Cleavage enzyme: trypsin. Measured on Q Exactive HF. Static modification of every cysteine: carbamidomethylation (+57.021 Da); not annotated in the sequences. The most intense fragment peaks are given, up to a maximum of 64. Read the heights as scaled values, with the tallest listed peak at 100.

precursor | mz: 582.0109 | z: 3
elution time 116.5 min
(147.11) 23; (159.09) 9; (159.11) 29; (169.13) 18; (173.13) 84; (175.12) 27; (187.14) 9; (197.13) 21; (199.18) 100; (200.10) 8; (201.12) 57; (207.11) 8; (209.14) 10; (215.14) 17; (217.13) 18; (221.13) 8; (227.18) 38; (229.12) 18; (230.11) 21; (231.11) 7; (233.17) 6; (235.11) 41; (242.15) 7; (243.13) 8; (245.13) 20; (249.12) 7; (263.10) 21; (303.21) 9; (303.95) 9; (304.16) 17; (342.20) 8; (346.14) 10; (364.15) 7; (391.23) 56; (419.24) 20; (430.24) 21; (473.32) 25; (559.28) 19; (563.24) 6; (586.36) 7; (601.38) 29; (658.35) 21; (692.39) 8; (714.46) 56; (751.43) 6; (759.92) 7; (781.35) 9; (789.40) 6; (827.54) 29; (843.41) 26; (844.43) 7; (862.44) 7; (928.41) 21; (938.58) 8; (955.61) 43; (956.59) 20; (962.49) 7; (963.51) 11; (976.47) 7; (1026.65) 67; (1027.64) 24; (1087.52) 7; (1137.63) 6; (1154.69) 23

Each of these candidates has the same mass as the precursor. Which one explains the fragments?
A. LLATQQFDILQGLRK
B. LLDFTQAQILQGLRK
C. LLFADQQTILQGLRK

The answer is B. Tally of matched b and y ions: 7 for A, 11 for B and 7 for C.

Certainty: almost certain
Annotation: y1+ 147.11, y2+ 303.21, y4+ 473.32, y5+ 601.38, y6+ 714.46, y7+ 827.54, y8+ 955.61, y9+ 1026.65, y10+ 1154.69, b2+ 227.18, b3+ 342.20, y8-NH3+ 938.58, a2+ 199.18, internal DFT-H2O 346.14, internal DFT 364.15